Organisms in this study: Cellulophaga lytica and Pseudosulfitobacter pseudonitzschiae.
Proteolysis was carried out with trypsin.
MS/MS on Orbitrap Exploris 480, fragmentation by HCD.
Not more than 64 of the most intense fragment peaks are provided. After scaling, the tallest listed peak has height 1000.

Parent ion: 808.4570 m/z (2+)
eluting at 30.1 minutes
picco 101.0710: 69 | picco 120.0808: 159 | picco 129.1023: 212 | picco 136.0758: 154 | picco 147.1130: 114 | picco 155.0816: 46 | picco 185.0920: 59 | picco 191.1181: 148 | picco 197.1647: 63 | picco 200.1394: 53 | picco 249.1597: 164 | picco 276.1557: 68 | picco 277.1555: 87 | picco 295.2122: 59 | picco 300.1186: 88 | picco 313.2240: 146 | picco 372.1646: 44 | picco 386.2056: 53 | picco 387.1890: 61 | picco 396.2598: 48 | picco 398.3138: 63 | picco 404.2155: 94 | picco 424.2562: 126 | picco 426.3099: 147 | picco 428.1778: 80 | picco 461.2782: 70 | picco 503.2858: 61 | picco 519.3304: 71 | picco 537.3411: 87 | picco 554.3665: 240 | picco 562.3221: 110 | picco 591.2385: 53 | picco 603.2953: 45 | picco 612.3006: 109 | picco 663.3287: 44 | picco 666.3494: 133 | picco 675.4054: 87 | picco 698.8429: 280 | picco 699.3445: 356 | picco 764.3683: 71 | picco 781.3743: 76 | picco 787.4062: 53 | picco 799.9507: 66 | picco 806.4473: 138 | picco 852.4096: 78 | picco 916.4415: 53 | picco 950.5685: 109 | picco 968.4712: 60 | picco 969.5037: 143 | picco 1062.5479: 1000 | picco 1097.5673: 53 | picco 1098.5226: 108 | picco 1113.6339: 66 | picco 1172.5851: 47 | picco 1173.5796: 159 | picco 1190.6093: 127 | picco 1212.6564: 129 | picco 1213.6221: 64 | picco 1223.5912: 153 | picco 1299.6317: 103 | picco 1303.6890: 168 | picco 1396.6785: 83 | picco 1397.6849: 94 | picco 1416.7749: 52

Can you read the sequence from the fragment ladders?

Precursor m/z 808.4570 at 2+ works out to 1614.899 Da neutral mass.

y series, C-terminal end first, starting from the mass of water plus a proton (19.018):
y1 147.1130: +128.0952 = K
y2 276.1557: +129.0427 = E
y3 404.2155: +128.0598 = Q
y4 503.2858: +99.0703 = V
y5 666.3494: +163.0636 = Y
y6 781.3743: +115.0249 = D
y7 852.4096: +71.0353 = A
y9 1062.5479: +210.1383 = tentatively L/I + P, order unknown
y10 1190.6093: +128.0614 = Q
y11 1303.6890: +113.0797 = L/I
y12 1416.7749: +113.0859 = L/I
Remainder from the last y ion to MH+: 199.13 = tentatively A + K, order unknown

b series, N-terminal end first, starting from the mass of a proton (1.007):
b2 200.1394: +199.1321 = tentatively A + K, order unknown
b3 313.2240: +113.0846 = L/I
b4 426.3099: +113.0859 = L/I
b5 554.3665: +128.0566 = Q
b(n) 950.5685: +396.2020 = unidentified residues
b(n) 1113.6339: +163.0654 = Y

Sequence with mass gaps: {199.1321}LLQ{210.1383}ADYVQEK. L = Leu or Ile.

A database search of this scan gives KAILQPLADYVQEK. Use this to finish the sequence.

- KA: calculated 199.132, observed 199.1321
- PL: calculated 210.137, observed 210.1383
Calculated mass 1614.898 Da; observed 1614.899 Da.

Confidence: 99%
Annotation: 101.07 is imm. Q, 129.10 is y1-H2O, 136.08 is imm. Y, 147.11 is y1, 200.14 is b2, 276.16 is y2, 295.21 is b3-H2O, 313.22 is b3, 386.21 is y3-H2O, 387.19 is y3-NH3, 398.31 is a4, 404.22 is y3, 426.31 is b4, 503.29 is y4, 537.34 is b5-NH3, 554.37 is b5, 666.35 is y5, 781.37 is y6, 799.95 is precursor-NH3(2+), 852.41 is y7, 950.57 is b9, 1062.55 is y9, 1113.63 is b10, 1172.59 is y10-H2O, 1173.58 is y10-NH3, 1190.61 is y10, 1303.69 is y11, 1416.77 is y12